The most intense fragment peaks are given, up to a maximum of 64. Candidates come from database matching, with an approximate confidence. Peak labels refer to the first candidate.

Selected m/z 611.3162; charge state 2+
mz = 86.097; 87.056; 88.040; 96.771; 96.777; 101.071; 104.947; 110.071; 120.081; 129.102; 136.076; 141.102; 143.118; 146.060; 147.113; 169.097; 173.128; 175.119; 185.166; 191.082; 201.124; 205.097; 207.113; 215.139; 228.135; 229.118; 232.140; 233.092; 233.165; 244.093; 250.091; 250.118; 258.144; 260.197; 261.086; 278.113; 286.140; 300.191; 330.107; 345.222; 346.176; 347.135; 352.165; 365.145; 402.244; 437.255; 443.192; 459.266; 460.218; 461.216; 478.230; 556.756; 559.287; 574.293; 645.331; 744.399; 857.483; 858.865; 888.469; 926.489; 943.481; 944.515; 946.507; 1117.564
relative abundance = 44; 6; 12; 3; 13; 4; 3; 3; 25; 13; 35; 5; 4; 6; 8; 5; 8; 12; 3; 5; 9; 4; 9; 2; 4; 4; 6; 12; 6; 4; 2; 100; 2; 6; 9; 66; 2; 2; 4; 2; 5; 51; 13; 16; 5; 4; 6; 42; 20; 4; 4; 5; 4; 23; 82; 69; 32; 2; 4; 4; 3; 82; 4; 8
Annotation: 250.118 a2 | 645.331 y7 | 944.515 y10 | 744.399 y8 | 278.113 b2 | 347.135 b3-H2O | 86.097 L/I immonium | 459.266 y5 | 136.076 Y immonium | 857.483 y9 | 574.293 y6 | 460.218 b4-H2O | 365.145 b3 | 88.040 D immonium | 175.119 y1 | 261.086 b2-NH3 | 201.124 int. SL | 173.128 int. SL-CO | 87.056 a1 | 232.140 y2 | 402.244 y4 | 478.230 b4 | 228.135 int. GGI | 559.287 b5-H2O | 244.093 int. ADG | 300.191 int. SLV | 286.140 int. VAD | 345.222 y3
Assignment: NYSLVADGGIGR 99%
Molecular formula: C52H84N16O18
Monoisotopic mass: 1220.6149 Da
Mass error: +2.4 ppm
Matched intensity: 78%
Bonds covered: 10 of 11
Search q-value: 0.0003
Neutral mass: 1220.618 Da
Specificity: one end was not made by the enzyme
Stretches of unproven order: N1-Y2

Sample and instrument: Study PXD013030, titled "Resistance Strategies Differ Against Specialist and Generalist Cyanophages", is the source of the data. Conditions of this sample: organism: Synechococcus; treatment: cyanophage infection. The enzyme used for digestion was trypsin. Note that the data were acquired on Q Exactive with HCD fragmentation.